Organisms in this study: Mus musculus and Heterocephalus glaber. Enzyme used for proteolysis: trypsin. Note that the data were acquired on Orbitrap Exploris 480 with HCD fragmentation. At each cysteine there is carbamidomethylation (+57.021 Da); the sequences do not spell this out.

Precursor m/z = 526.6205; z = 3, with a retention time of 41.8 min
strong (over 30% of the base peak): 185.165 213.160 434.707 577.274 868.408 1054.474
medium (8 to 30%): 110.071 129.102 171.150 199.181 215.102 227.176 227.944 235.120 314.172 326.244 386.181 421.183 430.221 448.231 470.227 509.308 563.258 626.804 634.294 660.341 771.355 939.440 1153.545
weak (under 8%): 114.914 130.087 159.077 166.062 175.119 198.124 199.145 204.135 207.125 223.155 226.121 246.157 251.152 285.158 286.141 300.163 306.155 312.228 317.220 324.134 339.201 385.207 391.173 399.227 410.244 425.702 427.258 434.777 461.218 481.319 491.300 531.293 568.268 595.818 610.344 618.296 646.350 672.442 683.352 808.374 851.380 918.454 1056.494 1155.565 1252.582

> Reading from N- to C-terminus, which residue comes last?
R (arginine).

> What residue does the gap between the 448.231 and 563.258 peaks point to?
With a residue mass of 115.027, aspartate (D) matches the gap of 115.027.

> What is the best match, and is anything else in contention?
VLLVVDAPHADW(ox)AR (strong)

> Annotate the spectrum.
imm(H) (110.071), internal-VV-CO (171.150), y1 (175.119), a2 (185.165), internal-VV (199.145), internal-LL-CO (199.181), internal-PH-CO (207.125), b2 (213.160), internal-VD (215.102), internal-LL (227.176), internal-PH (235.120), y2 (246.157), internal-VDA (286.141), internal-APH (306.155), internal-LVV (312.228), internal-VVD (314.172), b3 (326.244), internal-VVDA (385.207), y6++ (386.181), internal-DAPH (421.183), y7-H2O++ (425.702), internal-LVVD (427.258), y3-H2O (430.221), y7++ (434.707), y3 (448.231), y8-H2O++ (461.218), y8++ (470.227), y4 (563.258), y10-H2O++ (568.268), y10++ (577.274), y11-NH3++ (618.296), y11++ (626.804), y5 (634.294), y12++ (683.352), y6 (771.355), y7-NH3 (851.380), y7 (868.408), y8 (939.440), y9 (1054.474), y10 (1153.545)

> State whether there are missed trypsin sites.
The peptide contains none.

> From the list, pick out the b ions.
b2 and b3.

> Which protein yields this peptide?
Synapsin-2 (Syn2, A0AAX6QK57, Heterocephalus glaber), residues 104 to 117.